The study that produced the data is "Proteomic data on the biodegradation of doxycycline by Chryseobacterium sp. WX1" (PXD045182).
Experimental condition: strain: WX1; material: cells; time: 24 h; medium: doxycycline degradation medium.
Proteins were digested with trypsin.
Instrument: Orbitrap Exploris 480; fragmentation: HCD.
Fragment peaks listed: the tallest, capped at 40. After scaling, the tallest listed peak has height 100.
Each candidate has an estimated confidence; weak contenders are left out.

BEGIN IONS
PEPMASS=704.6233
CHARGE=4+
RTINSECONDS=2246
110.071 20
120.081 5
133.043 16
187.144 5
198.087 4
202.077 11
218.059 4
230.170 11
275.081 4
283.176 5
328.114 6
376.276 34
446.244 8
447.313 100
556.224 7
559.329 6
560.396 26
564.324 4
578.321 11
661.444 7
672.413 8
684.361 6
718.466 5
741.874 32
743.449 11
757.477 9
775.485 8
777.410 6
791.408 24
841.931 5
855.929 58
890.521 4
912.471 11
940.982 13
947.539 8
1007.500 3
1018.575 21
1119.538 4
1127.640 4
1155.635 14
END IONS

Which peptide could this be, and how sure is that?
[+229.1629]-TDILAFGAHPDDVELGC[+57.0215]GGTIAK[+229.1629]
Posterior probability: 0.99

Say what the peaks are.
376.276 = y1, 447.313 = y2, 560.396 = y3, 661.444 = y4, 718.466 = y5, 775.485 = y6, 446.244 = b2, 559.329 = b3, 672.413 = b4, 743.449 = b5, 890.521 = b6, 947.539 = b7, 1018.575 = b8, 1155.635 = b9, 578.321 = b9²⁺, 684.361 = b11²⁺, 741.874 = b12²⁺, 791.408 = b13²⁺, 855.929 = b14²⁺, 912.471 = b15²⁺, 940.982 = b16²⁺, 757.477 = y6-H2O, 1119.538 = b20-H2O²⁺, 1127.640 = a9, 218.059 = GC[+57.0215] internal, 275.081 = GC[+57.0215]G internal, 328.114 = PDD internal, 556.224 = PDDVE internal, 110.071 = immonium H, 120.081 = immonium F, 133.043 = immonium C(cam), 230.170 = intact tag

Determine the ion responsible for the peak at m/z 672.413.
m/z 672.413 is labelled b4, which refers to the first 4 residues (TDIL), charge 1+.

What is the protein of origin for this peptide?
Bacillithiol biosynthesis deacetylase BshB1 (bshB1, A0AAD0YWR7, Chryseobacterium indologenes), residues 3 to 25; number of other genes with the same peptide: 3.